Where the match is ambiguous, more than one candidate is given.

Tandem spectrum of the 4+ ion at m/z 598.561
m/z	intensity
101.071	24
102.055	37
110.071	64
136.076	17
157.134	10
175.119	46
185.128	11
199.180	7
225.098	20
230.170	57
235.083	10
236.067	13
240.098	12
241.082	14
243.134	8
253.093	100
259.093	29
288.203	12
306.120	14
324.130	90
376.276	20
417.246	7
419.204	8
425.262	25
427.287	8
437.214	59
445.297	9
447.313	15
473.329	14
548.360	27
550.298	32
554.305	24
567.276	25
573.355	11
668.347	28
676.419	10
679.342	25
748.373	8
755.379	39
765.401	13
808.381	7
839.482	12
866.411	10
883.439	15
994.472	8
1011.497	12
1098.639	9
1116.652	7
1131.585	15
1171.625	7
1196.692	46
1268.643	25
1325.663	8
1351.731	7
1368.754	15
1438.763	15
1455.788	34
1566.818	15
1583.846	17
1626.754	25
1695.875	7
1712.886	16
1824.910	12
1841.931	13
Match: DHALLEEQSK(tmt)QQSNEHLR [99%]
Elemental formula: C97[13C]4H164N31[15N]O35 | Explained intensity: 75% | Bond coverage: 16 of 17 | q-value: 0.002 | Protein match: Alpha-actinin-4 (ACTN4, O43707) | Protein's organism: Homo sapiens | Measured neutral mass: 2390.215 Da | Residues whose order the peaks leave open: D1-H2
Marked peaks: Q immonium (101.071), E immonium (102.055), H immonium (110.071), internal-AL-28 (157.134), y1 (175.119), internal-AL (185.128), a2 (225.098), tag ion (230.170), b2-18 (235.083), internal-EE-18 (241.082), internal-LE (243.134), b2 (253.093), internal-EE (259.093), y2 (288.203), b3-18 (306.120), b3 (324.130), b4-18 (419.204), y3 (425.262), internal-SK(tmt)-18 (427.287), b4 (437.214), internal-SK(tmt) (445.297), b5 (550.298), y4 (554.305), internal-QSK(tmt) (573.355), y5 (668.347), b6 (679.342), y6 (755.379), b7 (808.381), y7-17 (866.411), y7 (883.439), y8-17 (994.472), y8 (1011.497), y9-17 (1351.731), y9 (1368.754), y10-17 (1438.763), y10 (1455.788), y11-17 (1566.818), y11 (1583.846), y12-17 (1695.875), y12 (1712.886), y13-17 (1824.910), y13 (1841.931)

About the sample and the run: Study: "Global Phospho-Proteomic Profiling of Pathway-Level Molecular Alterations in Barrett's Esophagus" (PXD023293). Taxon: Homo sapiens. Experimental condition: material: esophageal biopsy; multiplexed: Barrett's esophagus, paired adjacent normal and non-Barrett's control biopsies. Proteins were subjected to digestion with trypsin. Data acquired on Q Exactive HF-X. Peaks come from MaxQuant's processed lists, in which most multiply charged fragments are given as 1+.